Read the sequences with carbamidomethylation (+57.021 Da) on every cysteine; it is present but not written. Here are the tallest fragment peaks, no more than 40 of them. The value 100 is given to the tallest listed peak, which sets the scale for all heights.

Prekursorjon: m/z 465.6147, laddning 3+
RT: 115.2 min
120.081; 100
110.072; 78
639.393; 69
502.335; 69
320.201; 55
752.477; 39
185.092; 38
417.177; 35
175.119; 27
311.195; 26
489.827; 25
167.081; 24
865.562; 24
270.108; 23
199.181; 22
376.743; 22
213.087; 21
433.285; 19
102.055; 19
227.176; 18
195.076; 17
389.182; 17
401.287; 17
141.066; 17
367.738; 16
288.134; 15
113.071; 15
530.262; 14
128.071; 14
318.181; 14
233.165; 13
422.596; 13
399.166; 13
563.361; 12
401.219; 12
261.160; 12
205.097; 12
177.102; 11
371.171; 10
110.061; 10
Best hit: [Delta:H(2)C(2)]-EGGFLLLHTLLR [85%]; else anything else [15%]
Modifications: an acetaldehyde adduct on the N-terminus; Intensity explained: 89%; Cleavages seen: 9 of 11; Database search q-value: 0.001; Protein match: Fatty acid synthase (FASN, P49327); Order not shown by the fragments: E1-G2
Assignments:
* 102.055 = immonium E
* 110.072 = immonium H
* 120.081 = immonium F
* 128.071 = a1
* 175.119 = y1
* 177.102 = int. GF-CO
* 185.092 = a2
* 195.076 = b2-H2O
* 199.181 = int. LL-CO
* 205.097 = int. GF
* 213.087 = b2
* 227.176 = int. LL
* 233.165 = int. FL-CO
* 261.160 = int. FL
* 270.108 = b3
* 311.195 = y5-H2O++
* 318.181 = int. GFL
* 320.201 = y5++
* 367.738 = y6-H2O++
* 376.743 = y6++
* 389.182 = a4
* 399.166 = b4-H2O
* 401.287 = y3
* 417.177 = b4
* 433.285 = y7++
* 489.827 = y8++
* 502.335 = y4
* 530.262 = b5
* 563.361 = y9++
* 639.393 = y5
* 752.477 = y6
* 865.562 = y7

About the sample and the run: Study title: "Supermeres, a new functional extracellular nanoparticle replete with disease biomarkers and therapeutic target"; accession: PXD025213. Origin (species): Homo sapiens. The digest was prepared with trypsin. Note that the data were acquired on Q Exactive Plus with HCD fragmentation.